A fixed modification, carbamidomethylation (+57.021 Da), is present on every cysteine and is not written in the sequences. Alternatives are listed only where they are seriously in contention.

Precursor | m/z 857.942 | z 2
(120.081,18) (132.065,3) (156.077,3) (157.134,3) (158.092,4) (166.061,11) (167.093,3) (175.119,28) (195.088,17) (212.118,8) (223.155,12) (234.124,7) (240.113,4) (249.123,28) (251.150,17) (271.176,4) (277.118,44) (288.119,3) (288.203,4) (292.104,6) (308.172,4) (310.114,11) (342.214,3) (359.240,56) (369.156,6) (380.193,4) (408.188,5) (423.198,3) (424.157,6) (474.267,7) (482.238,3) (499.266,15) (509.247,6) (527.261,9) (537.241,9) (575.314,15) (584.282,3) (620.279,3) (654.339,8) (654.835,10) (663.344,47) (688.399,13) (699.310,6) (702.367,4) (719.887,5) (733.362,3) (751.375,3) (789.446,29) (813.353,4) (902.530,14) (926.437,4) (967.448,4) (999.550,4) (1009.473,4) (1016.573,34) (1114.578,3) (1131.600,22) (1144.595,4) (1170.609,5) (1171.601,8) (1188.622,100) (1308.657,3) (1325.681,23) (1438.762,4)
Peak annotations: 175.119 -> y1 +R | 288.203 -> y2 +I | 359.240 -> y3 +A | 474.267 -> y4 +D | 575.314 -> y5 +T | 688.399 -> y6 +I | 789.446 -> y7 +T | 902.530 -> y8 +L | 1016.573 -> y9 +N | 1131.600 -> y10 +D | 1188.622 -> y11 +G | 1325.681 -> y12 +H | 663.344 -> y12^2+ | 1438.762 -> y13 +I | 719.887 -> y13^2+ | 277.118 -> b2 +FE | 527.261 -> b4 +IH | 584.282 -> b5 +G | 699.310 -> b6 +D | 813.353 -> b7 +N | 926.437 -> b8 +L | 158.092 -> y1-NH3 | 271.176 -> y2-NH3 | 342.214 -> y3-NH3 | 999.550 -> y9-NH3 | 1114.578 -> y10-NH3 | 1170.609 -> y11-H2O | 1171.601 -> y11-NH3 | 1308.657 -> y12-NH3 | 654.339 -> y12-H2O^2+ | 654.835 -> y12-NH3^2+ | 509.247 -> b4-H2O | 1009.473 -> b9-H2O | 249.123 -> a2 | 499.266 -> a4 | 167.093 -> internal-HG-CO | 195.088 -> internal-HG | 223.155 -> internal-IH-CO | 251.150 -> internal-IH | 288.119 -> internal-TDA | 308.172 -> internal-IHG | 310.114 -> internal-HGD | 380.193 -> internal-EIH | 423.198 -> internal-IHGD | 424.157 -> internal-HGDN | 120.081 -> F immonium
Best match: FEIHGDNLTITDAIR, almost certain
Modified residues: none
Elemental formula: C75H119N21O25
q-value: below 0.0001
From protein: Ribosome hibernation promotion factor (hpf, Q99VM3)
Location: 4-18
Species: Staphylococcus aureus

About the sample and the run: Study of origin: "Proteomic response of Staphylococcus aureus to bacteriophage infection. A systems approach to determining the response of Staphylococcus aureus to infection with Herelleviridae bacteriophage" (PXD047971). Taxonomy: Staphylococcus aureus. Conditions of this sample: strain: SA191REV (sequence type 239); material: cells; medium: LB. The protease used was trypsin. Measurements were performed with Q Exactive HF as the instrument.